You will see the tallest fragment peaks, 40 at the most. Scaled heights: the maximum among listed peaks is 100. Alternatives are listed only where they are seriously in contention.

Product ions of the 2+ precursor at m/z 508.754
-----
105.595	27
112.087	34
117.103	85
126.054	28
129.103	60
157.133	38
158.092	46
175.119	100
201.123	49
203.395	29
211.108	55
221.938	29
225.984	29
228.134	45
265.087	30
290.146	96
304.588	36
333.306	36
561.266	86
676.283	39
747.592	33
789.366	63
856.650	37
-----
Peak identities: 175.119 = y1 +R, 290.146 = y2 +D, 561.266 = y5 +GVD, 676.283 = y6 +D, 789.366 = y7 +L, 228.134 = b2 +VQ, 158.092 = y1-17, 211.108 = b2-17, 112.087 = imm(R-17)
Sequences that fit:
1. VQLDGVDDR (near certain)
PTMs: none | Calculated monoisotopic mass: 1015.4934 Da | Matched intensity: 51% | Precursor neutral mass: 1015.493 Da | Order taken from the database: V1-Q2, G5-D7

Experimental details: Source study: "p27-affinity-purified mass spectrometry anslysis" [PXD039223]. Conditions of this sample: organism: Homo sapiens; strain: HEK293T; material: cells; genotype: overexpression of Flag-tagged p27 (CDKN1B); treatment: anti-Flag (p27) immunoprecipitation; extract: immunoprecipitate. The proteins had been digested by trypsin. Fragmentation: HCD; instrument: Q Exactive HF.